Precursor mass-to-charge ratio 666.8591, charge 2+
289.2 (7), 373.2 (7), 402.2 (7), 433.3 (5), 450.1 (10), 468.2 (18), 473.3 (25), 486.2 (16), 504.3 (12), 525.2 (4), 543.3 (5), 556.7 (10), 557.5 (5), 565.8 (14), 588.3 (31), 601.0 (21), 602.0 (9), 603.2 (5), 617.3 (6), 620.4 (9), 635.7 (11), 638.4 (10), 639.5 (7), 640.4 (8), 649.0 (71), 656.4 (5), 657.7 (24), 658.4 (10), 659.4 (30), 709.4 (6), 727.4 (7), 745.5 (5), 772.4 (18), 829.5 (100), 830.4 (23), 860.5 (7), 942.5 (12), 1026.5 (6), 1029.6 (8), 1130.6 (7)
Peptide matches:
  TTTSIGLADALNR (0.99)
Modified residues: none; Formula: C55H97N17O21; Theoretical neutral mass: 1331.7045 Da; Share of listed intensity explained: 61%; Bond coverage: 10 of 12; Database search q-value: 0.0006; Protein match: Formate--tetrahydrofolate ligase (fhs, A0A1M5PPP1); Taxon: Butyrivibrio fibrisolvens; Residues the ladder does not order: N12-R13
Annotation:
289.2 7 y2
373.2 7 b4-H2O
402.2 7 y3
433.3 5 none
450.1 10 none
468.2 18 none
473.3 25 y4
486.2 16 b5-H2O
504.3 12 b5
525.2 4 none
543.3 5 b6-H2O
556.7 10 none
557.5 5 none
565.8 14 y11++
588.3 31 y5
601.0 21 none
602.0 9 none
603.2 5 none
617.3 6 none
620.4 9 none
635.7 11 none
638.4 10 none
639.5 7 none
640.4 8 none
649.0 71 none
656.4 5 b7-H2O
657.7 24 precursor-H2O++
658.4 10 none
659.4 30 y6
709.4 6 none
727.4 7 b8-H2O
745.5 5 b8
772.4 18 y7
829.5 100 y8
830.4 23 y8 isotope
860.5 7 b9
942.5 12 y9
1026.5 6 b11-H2O
1029.6 8 y10
1130.6 7 none

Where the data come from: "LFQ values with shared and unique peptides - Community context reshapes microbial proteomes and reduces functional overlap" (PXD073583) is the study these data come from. The digest was prepared with trypsin. How were the ions fragmented? By CID. Expect fragment mass errors of up to 0.5 m/z.